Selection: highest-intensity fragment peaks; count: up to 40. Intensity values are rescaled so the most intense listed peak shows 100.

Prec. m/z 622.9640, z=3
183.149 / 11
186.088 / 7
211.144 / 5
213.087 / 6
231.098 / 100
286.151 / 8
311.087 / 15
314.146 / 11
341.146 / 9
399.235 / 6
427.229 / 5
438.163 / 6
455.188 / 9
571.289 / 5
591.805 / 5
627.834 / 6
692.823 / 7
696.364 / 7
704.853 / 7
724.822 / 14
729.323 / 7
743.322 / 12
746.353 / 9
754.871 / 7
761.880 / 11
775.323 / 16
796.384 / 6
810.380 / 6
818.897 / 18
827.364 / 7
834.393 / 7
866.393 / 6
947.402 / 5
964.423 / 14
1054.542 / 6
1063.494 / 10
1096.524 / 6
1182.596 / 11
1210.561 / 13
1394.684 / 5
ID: GAGGALFVHRDTPENNPD, probability 0.90
Elemental formula: C79H119N25O28
Monoisotopic mass: 1865.8656 Da
Mass error: +2.4 ppm
Intensity explained: 51%
Bond coverage: 7 of 17
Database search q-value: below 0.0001
Observed mass: 1865.870 Da
Residues the ladder does not order: G1-G3, G4-A5, F7-T12, P13-E14, P17-D18
Peak identities: {"231.098": "y2", "818.897": "b16^2", "761.880": "b15^2", "1182.596": "b12", "314.146": "b5", "341.146": "int(PEN)", "455.188": "int(PENN)", "286.151": "a5", "186.088": "b3", "704.853": "b14^2", "810.380": "b16-NH3^2", "213.087": "y2-H2O", "399.235": "a6", "427.229": "b6", "591.805": "b12^2"}

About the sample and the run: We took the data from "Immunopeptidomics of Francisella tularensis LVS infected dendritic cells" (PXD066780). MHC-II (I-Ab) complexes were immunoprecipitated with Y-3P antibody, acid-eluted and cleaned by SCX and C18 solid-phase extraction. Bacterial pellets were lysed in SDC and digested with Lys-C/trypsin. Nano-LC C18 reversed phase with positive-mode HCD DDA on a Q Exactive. No enzymatic digestion preceded the measurement of these peptides. The spectra were recorded on Q Exactive.